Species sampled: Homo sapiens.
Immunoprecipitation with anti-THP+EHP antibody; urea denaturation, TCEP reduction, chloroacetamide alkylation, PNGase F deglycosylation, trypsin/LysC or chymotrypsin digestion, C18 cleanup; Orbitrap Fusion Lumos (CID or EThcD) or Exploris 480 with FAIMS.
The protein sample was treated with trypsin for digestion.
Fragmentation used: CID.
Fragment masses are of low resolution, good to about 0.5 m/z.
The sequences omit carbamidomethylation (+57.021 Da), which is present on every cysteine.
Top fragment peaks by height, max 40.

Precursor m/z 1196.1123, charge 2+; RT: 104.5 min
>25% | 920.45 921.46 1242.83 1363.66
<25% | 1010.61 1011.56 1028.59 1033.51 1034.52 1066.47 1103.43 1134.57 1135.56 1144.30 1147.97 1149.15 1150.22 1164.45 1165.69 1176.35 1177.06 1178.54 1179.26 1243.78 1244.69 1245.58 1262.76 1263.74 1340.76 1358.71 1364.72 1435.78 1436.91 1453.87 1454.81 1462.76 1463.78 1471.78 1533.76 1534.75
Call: VNLTTN(deam)TIAVTQTLPNAAYNN(deam)R
Confidence in the match: 0.15
Could also be: VNLTTN(deam)TIAVTQTLPNAAYN(deam)NR (0.15); VNLTTN(deam)TIAVTQTLPN(deam)AAYNNR (0.15); VN(deam)LTTNTIAVTQTLPNAAYNN(deam)R (0.15)
Ion assignments under the best match:
920.45 y8
921.46 y8 isotope
1363.66 y12
1364.72 y12 isotope
1033.51 y9
1454.81 b14-17
1134.57 y10
1533.76 y14
1453.87 b14-18
1028.59 b10
1034.52 y9 isotope
1262.76 y11
1135.56 y10 isotope
1471.78 b14
1011.56 b10-17
1010.61 b10-18
1462.76 y13
1340.76 b13-18
1463.78 y13 isotope
1358.71 b13
1263.74 y11 isotope